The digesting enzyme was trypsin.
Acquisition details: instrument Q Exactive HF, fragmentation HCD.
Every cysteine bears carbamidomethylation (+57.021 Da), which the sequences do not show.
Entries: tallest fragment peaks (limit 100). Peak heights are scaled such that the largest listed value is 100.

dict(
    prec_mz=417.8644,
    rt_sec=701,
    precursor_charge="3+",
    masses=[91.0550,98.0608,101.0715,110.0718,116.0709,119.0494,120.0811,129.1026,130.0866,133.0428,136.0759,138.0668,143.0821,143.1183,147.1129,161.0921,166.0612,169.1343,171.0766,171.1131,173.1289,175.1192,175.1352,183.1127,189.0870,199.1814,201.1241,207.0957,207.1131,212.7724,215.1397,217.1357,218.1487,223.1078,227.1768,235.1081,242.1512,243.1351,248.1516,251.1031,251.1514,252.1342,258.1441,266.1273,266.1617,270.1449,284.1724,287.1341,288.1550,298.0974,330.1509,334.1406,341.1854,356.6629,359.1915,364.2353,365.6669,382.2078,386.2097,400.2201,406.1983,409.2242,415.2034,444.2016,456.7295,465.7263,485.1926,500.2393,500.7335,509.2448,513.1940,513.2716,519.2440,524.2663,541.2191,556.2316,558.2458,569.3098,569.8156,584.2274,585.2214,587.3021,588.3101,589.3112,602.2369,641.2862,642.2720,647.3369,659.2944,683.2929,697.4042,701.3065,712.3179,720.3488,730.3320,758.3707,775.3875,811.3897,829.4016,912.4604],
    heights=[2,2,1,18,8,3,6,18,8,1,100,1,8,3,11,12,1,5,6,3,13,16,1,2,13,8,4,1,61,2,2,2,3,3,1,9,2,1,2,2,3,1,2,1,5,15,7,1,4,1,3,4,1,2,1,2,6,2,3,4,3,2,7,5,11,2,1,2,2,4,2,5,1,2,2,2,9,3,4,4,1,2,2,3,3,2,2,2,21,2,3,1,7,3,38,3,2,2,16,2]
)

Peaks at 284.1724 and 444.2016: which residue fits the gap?
Difference 160.0292, in line with cysteine (C) with carbamidomethylation (residue mass 160.0306).

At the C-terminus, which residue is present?
K = lysine.

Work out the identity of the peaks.
147.1129 (y1); 284.1724 (y2); 444.2016 (y3); 558.2458 (y4); 659.2944 (y5); 330.1509 (y5²⁺); 730.3320 (y6); 365.6669 (y6²⁺); 829.4016 (y7); 415.2034 (y7²⁺); 465.7263 (y8²⁺); 509.2448 (y9²⁺); 235.1081 (b2); 129.1026 (y1-H2O); 130.0866 (y1-NH3); 266.1617 (y2-H2O); 541.2191 (y4-NH3); 641.2862 (y5-H2O); 642.2720 (y5-NH3); 712.3179 (y6-H2O); 356.6629 (y6-H2O²⁺); 811.3897 (y7-H2O); 406.1983 (y7-H2O²⁺); 500.2393 (y9-H2O²⁺); 500.7335 (y9-NH3²⁺); 207.1131 (a2); 143.1183 (VA-CO internal); 161.0921 (ST-CO internal); 171.0766 (ST-H2O internal); 171.1131 (VA internal); 173.1289 (TV-CO internal); 183.1127 (TV-H2O internal); 189.0870 (ST internal); 201.1241 (TV internal); 223.1078 (YS-CO internal); 251.1031 (YS internal); 270.1449 (STV-H2O internal); 287.1341 (ATN internal); 288.1550 (STV internal); 298.0974 (CH internal); 359.1915 (STVA internal); 110.0718 (imm. H); 133.0428 (imm. C(cam)); 136.0759 (imm. Y)

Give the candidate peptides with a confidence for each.
AYSTVATNCHK
ID confidence: almost certain, 99%

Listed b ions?
b2.